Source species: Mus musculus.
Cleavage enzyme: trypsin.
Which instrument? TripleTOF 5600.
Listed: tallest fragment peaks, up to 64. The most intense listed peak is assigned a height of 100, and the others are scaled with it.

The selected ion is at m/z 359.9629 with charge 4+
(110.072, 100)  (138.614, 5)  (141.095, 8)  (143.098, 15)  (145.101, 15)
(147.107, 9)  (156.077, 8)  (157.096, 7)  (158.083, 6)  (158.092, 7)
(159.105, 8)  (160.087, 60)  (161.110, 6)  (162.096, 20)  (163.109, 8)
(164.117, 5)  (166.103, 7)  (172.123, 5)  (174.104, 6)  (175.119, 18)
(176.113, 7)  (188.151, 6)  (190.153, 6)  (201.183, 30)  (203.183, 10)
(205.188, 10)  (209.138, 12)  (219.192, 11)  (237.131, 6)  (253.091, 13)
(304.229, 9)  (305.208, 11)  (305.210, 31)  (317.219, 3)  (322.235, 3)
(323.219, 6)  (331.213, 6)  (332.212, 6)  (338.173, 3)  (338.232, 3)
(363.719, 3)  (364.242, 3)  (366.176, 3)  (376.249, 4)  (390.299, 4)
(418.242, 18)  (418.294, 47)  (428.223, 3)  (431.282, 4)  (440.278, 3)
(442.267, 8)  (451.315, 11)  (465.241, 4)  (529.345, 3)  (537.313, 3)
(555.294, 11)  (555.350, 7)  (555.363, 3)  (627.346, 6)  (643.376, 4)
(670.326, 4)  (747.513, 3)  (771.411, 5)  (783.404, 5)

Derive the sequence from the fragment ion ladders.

The uncharged mass of the precursor at m/z 359.9629 (4+) is 1435.822 Da.

Take water plus a proton (19.018) as the start and read the y series from the C-terminus:
y1 175.119: +156.101 = R
y? 331.213: +156.094 = tentatively R, or G + V, order unknown
y? 418.242: +87.029 = S
y? 555.294: +137.052 = H
y? 670.326: +115.032 = D
y? 783.404: +113.078 = L/I
Intact peptide (MH+) less the final y ion: 653.43 = a gap (residues unknown)

Take a proton (1.007) as the start and read the b series from the N-terminus:
b1 418.294: +417.287 = L/I with the terminal +304.21
b2 555.350: +137.056 = H

b 555.350 plus y 783.404 differs from the neutral mass plus two protons by 99.08 = V

These singly charged ions give only part of the sequence: (itraq8)-LHVLDHS{156.094}R. L = Leu or Ile.

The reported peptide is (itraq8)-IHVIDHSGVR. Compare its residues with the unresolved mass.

Gap 156.094 -> GV (156.090)
Calculated mass 1435.820 Da; observed 1435.822 Da.

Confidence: very strong
Assigned peaks:
| m/z | ion |
|---|---|
| 110.072 | imm H |
| 418.294 | b1 |
| 305.210 | cleaved tag |
| 175.119 | y1 |
| 418.242 | y4 |
| 555.294 | y5 |
| 555.350 | b2 |
| 158.092 | y1-NH3 |
| 331.213 | y3 |
| 783.404 | y7 |
| 390.299 | a1 |
| 465.241 | HVID internal |
| 670.326 | y6 |
| 366.176 | IDH internal |